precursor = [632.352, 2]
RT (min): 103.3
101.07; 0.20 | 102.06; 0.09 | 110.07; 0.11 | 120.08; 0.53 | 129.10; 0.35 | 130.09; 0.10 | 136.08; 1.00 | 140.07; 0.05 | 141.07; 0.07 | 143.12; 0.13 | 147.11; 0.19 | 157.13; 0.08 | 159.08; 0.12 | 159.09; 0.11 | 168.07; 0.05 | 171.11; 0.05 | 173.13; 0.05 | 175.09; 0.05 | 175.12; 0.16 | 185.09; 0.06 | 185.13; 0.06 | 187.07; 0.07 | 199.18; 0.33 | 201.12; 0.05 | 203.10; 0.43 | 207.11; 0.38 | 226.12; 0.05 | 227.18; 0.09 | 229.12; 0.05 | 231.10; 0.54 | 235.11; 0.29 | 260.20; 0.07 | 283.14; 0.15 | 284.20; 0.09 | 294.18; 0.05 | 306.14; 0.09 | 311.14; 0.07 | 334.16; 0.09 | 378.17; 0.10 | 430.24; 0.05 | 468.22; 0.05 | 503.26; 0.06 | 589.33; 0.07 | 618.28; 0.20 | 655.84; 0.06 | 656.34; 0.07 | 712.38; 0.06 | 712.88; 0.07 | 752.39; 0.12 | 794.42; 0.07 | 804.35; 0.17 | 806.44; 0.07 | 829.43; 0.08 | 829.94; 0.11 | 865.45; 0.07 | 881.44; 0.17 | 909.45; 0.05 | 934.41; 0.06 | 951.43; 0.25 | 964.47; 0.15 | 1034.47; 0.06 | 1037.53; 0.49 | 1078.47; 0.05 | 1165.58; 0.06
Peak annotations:
102.06,immonium E
136.08,immonium Y
175.12,y1
199.18,a2
227.18,b2
284.20,b3
589.33,y5
752.39,y6
881.44,y7
1037.53,y9
Best hit: LIGVEYIVSDR 99%
Mods: none; Chemical formula: C57H94N14O18; Matched intensity: 28%; Backbone bonds with an ion: 6 of 10; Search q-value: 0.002; Measured neutral mass: 1262.689 Da; Stretches of unproven order: I7-D10

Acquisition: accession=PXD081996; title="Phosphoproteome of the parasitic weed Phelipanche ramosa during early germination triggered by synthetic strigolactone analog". Phenol protein extraction with phosphatase inhibitors, SP3 trypsin digestion, TiO2 phosphopeptide enrichment; nanoLC (PepMap Neo C18, 120 min gradient) on Orbitrap Exploris 240, data-dependent HCD, label-free. Conditions of this sample: organism: Phelipanche ramosa; material: seeds. The enzyme used for digestion was trypsin. Instrument and fragmentation method: Orbitrap Exploris 240, HCD.